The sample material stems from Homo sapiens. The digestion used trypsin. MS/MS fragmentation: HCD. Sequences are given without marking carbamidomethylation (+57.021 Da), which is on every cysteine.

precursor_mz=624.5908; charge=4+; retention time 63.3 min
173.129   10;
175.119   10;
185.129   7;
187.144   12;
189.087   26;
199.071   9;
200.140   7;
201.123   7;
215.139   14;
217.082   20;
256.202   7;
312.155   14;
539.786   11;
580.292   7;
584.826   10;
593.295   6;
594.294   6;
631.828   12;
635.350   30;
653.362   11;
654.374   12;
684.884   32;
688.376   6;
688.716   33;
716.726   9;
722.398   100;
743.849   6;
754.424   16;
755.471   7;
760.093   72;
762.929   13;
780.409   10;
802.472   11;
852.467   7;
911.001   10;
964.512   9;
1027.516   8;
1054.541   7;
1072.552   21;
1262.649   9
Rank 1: DTLTSRPAQGVVTTLENVSPPRR via the M+1 peak
Probability: 90%
Modified residues: none
Molecular formula: C105H180N34O36
Calculated mass: 2493.3299 Da
Cleavages seen: 10 of 22
Taxon: Homo sapiens
Measured neutral mass: 2494.334 Da (M+1 peak)
Assigned peaks: 173.129: internal VT-28, 175.119: y1, 187.144: internal TL-28, 189.087: a2, 199.071: b2-18, 201.123: internal VT, 215.139: internal TL, 217.082: b2, 312.155: b3-18, 584.826: y10^2, 635.350: y11^2, 684.884: y12^2, 688.716: y19^3, 722.398: y20^3, 760.093: y21^3, 762.929: y14^2, 911.001: y17^2, 1027.516: b10